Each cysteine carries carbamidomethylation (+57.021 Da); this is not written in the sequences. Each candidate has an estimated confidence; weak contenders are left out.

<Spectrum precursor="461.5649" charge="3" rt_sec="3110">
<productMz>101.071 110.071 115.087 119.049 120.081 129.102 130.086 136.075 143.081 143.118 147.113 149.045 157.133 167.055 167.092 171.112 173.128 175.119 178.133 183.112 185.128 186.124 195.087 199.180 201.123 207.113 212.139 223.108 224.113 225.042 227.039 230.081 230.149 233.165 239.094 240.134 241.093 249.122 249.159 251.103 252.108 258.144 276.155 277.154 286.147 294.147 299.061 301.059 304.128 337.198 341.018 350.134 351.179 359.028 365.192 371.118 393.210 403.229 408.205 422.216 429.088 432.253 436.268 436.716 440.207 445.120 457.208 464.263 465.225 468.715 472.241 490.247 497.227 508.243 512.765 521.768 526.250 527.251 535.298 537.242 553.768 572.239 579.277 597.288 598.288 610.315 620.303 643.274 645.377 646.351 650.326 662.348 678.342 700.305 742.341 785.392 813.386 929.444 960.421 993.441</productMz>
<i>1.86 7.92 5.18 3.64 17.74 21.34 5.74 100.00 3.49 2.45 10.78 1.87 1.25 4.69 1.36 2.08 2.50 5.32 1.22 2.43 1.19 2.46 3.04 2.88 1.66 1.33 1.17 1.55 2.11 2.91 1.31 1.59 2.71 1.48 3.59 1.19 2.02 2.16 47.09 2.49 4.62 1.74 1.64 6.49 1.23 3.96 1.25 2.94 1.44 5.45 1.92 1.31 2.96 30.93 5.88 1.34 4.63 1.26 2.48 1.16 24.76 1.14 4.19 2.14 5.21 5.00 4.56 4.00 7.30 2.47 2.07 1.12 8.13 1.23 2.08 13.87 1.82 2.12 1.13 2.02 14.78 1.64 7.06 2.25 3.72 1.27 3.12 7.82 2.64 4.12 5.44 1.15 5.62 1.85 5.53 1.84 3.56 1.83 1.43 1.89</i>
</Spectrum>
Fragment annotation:
110.071 immonium H
129.102 y1-H2O
130.086 y1-NH3
136.075 immonium Y
143.118 internal LG-CO
147.113 y1
167.092 internal GH-CO
171.112 internal LG
195.087 internal GH
230.149 y2-CH4SO
249.159 a2
252.108 internal GGH
277.154 b2
294.147 y2
350.134 internal ADY
351.179 internal GGHV
365.192 internal LGGH
393.210 y3-CH4SO
408.205 y7-CH4SO++
436.716 y8-CH4SO++
440.207 y7++
457.208 y3
465.225 y9-CH4SO++
468.715 y8++
497.227 y9++
508.243 y4-CH4SO
521.768 y10-CH4SO++
553.768 y10++
572.239 y4
579.277 y5-CH4SO
610.315 y11++
643.274 y5
678.342 y6-CH4SO
742.341 y6
929.444 y9-CH4SO
993.441 y9
Matches:
1. YILGGHVADYM[Oxidation]K - 99%
Modified residues: oxidation on M11; Molecular formula: C63H95N15O18S; Calculated mass: 1381.6700 Da; Bonds covered: 11 of 11; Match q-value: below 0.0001; Observed mass: 1381.673 Da

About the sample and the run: The sample was taken from Marchantia polymorpha. Conditions of this sample: run type: fraction series; material: thallus with rhizoids; pooled conditions: Tak-1, Tak-2, Mpfer-1, Mpmri-1; extract: strong cation exchange fractionation; fraction: SCX fraction 8. Cleaved with trypsin. Spectra from Q Exactive Plus, fragmentation method HCD.